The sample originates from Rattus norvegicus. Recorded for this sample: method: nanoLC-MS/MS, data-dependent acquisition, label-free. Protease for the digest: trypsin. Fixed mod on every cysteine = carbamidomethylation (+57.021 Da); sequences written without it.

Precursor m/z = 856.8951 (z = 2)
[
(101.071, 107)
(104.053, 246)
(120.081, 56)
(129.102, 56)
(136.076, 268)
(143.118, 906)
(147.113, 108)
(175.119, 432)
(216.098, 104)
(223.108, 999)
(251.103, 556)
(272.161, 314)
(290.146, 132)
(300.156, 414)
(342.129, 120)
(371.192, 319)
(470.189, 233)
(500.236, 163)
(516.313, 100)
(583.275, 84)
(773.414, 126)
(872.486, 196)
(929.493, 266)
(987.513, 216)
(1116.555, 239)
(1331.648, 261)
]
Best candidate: SYMSQEDVQELLDR
Confidence: firm, 99%
PTMs: none | Theoretical neutral mass: 1711.7723 Da | Mass error: +1.9 ppm | Matched intensity: 61% | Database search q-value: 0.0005 | Neutral mass: 1711.776 Da
Peak identities: {"y1 +R": 175.119, "y2 +D": 290.146, "y4 +LL": 516.313, "y6 +QE": 773.414, "y7 +V": 872.486, "y8 +D": 987.513, "y9 +E": 1116.555, "y11 +SQ": 1331.648, "b2 +SY": 251.103, "a2": 223.108, "int. SQ": 216.098, "int. QEL": 371.192, "Q immonium": 101.071, "M immonium": 104.053, "Y immonium": 136.076}